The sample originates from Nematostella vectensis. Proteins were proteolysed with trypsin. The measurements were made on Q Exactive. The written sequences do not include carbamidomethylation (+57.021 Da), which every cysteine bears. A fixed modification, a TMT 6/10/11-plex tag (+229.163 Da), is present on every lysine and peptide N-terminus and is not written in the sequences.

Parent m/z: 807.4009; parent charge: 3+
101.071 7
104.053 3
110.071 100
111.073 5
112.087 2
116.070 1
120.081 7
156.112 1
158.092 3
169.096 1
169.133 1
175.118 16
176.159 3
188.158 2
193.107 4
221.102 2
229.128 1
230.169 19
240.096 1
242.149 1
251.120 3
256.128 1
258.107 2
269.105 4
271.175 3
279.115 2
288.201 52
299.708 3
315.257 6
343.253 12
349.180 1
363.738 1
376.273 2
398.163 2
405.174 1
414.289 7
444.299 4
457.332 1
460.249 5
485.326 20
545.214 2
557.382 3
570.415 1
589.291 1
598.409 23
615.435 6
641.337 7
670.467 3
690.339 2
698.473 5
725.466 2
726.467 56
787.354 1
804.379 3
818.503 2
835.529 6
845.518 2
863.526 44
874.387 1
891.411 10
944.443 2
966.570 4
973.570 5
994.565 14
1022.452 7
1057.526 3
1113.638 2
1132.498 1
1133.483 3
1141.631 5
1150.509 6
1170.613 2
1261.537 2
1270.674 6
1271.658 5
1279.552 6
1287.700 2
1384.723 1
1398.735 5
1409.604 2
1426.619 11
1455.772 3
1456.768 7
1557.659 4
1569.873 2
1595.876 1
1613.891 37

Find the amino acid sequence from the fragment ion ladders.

In neutral form, the 3+ precursor at m/z 807.4009 has a mass of 2419.181 Da.

Reading from the C-terminal end, the y series starts at water plus a proton (19.018):
y1 175.118: +156.100 = R
y2 288.201: +113.083 = L/I
y4 460.249: +172.048 = a gap consistent with D + G
y5 589.291: +129.042 = E
y6 690.339: +101.048 = T
y7 804.379: +114.040 = N
y8 891.411: +87.032 = S
y9 1022.452: +131.041 = M
y10 1150.509: +128.057 = Q
y11 1279.552: +129.043 = E
y12 1426.619: +147.067 = F
y13 1557.659: +131.040 = M
Gap from the last y ion to MH+: 862.53 = an unassigned stretch

The b ladder begins at 1.007 (a proton) and is read from the N-terminus:
b1 343.253: +342.246 = L/I with the terminal +229.16
b2 414.289: +71.036 = A
b3 485.326: +71.037 = A
b4 598.409: +113.083 = L/I
b5 726.467: +128.058 = Q
b6 863.526: +137.059 = H
b7 994.565: +131.039 = M
b8 1141.631: +147.066 = F
b9 1270.674: +129.043 = E
b10 1398.735: +128.061 = Q

So far the sequence reads LAALQHMFEQMSNTE[172.048 Da]LR, with masses in place of the unread parts. L = Leu or Ile.

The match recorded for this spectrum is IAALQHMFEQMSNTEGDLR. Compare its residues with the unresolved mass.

172.048 = GD (calculated 172.048)
Calculated mass 2419.183 Da; observed 2419.181 Da.

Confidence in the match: almost certain
Fragment assignments: 175.12 y1; 288.20 y2; 460.25 y4; 589.29 y5; 690.34 y6; 804.38 y7; 891.41 y8; 1022.45 y9; 1150.51 y10; 1279.55 y11; 1426.62 y12; 1557.66 y13; 343.25 b1; 414.29 b2; 485.33 b3; 598.41 b4; 726.47 b5; 863.53 b6; 994.57 b7; 1141.63 b8; 1270.67 b9; 1398.74 b10; 158.09 y1-17; 271.18 y2-17; 787.35 y7-17; 874.39 y8-17; 1132.50 y10-18; 1133.48 y10-17; 1261.54 y11-18; 1409.60 y12-17; 845.52 b6-18; 315.26 a1; 457.33 a3; 570.42 a4; 698.47 a5; 835.53 a6; 966.57 a7; 1113.64 a8; 240.10 int EQ-18; 242.15 int LQ; 251.12 int MF-28; 258.11 int EQ; 269.11 int HM; 279.12 int MF; 405.17 int FEQ; 545.21 int HMFE; 101.07 Imm-Q; 104.05 Imm-M; 110.07 Imm-H; 112.09 Imm-R-17; 120.08 Imm-F; 230.17 intact tag; 111.07 Imm-H iso1